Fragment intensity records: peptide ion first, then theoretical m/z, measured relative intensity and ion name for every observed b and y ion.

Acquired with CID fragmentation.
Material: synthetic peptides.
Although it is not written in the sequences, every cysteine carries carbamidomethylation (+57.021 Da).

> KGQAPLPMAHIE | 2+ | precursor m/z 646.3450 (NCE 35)
261.145 5 y2
314.182 1 b3
385.219 8 b4
398.203 9 y3
447.747 2 b9^2+
454.239 1 y8^2+
469.241 3 y4
482.272 1 b5
516.276 100 b10^2+
572.818 57 b11^2+
582.298 3 y11^2+
595.356 17 b6
600.281 1 y5
697.334 22 y6
810.418 1 y7
823.449 10 b8
894.487 47 b9
907.471 31 y8
978.508 7 y9
1031.546 16 b10
1163.588 11 y11

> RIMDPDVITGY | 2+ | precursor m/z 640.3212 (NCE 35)
182.081 3 y1
239.103 16 y2
340.150 48 y3
401.233 6 b3
414.208 4 b7^2+
453.234 32 y4
470.750 20 b8^2+
516.260 14 b4
521.273 68 b9^2+
549.784 14 b10^2+
552.303 2 y5
728.340 6 b6
764.383 11 y7
827.408 60 b7
879.409 6 y8
940.492 100 b8
1041.540 34 b9
1098.561 13 b10

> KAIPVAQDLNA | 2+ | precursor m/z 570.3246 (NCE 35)
200.139 1 b2
204.098 7 y2
313.223 55 b3
317.182 1 y3
412.237 2 b8^2+
432.209 8 y4
468.779 10 b9^2+
509.345 21 b5
525.801 60 b10^2+
560.267 7 y5
580.382 10 b6
631.305 15 y6
708.440 20 b7
823.467 7 b8
827.426 100 y8
936.551 31 b9
940.510 2 y9

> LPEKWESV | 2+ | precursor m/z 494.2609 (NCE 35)
205.118 3 y2
211.144 3 b2
340.187 1 b3
435.721 8 b7^2+
437.719 100 y7^2+
468.282 1 b4
648.335 3 y5
777.378 12 y6
783.404 6 b6
870.436 3 b7
874.430 8 y7

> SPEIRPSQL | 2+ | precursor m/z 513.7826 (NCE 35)
185.092 12 b2
260.160 4 y2
314.135 26 b3
347.193 3 y3
421.740 3 y7^2+
427.219 20 b4
444.245 78 y4
448.235 100 b8^2+
470.267 65 y8^2+
583.320 91 b5
600.346 54 y5
680.373 2 b6
713.430 34 y6
767.405 7 b7
842.473 36 y7
895.463 12 b8

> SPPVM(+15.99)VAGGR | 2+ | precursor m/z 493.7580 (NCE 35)
185.092 16 b2
282.145 4 b3
289.162 8 y3
353.189 2 y7^2+
360.199 10 y4
381.213 5 b4
401.716 98 y8^2+
450.242 34 y9^2+
459.267 12 y5
528.249 4 b5
606.303 18 y6
627.317 7 b6
698.354 6 b7
705.371 8 y7
755.376 2 b8
802.424 100 y8